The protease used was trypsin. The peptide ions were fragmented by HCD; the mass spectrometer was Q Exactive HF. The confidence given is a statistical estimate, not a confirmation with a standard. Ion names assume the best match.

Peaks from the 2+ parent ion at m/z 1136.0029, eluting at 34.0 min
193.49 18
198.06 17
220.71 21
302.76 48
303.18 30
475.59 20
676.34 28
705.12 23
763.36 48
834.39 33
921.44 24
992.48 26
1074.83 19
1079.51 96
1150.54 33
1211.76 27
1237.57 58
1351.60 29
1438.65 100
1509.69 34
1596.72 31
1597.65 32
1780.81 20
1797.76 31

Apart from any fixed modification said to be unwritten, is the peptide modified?
No modification to report.

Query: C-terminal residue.
R = arginine.

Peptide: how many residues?
Number of residues: 24.

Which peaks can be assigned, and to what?
303.18: y2 +QR | 676.34: y6 | 763.36: y7 +S | 834.39: y8 +A | 921.44: y9 +S | 992.48: y10 +A | 1079.51: y11 +S | 1150.54: y12 +A | 1237.57: y13 +S | 1351.60: y14 +N | 1438.65: y15 +S | 1509.69: y16 +A | 1596.72: y17 +S | 1797.76: y19 +SN

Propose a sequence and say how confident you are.
#1 STVDASNSASNSASASASSSAQQR	secure, 99%

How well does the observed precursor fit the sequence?
Error in ppm: -4.2 (calculated m/z 1136.0076).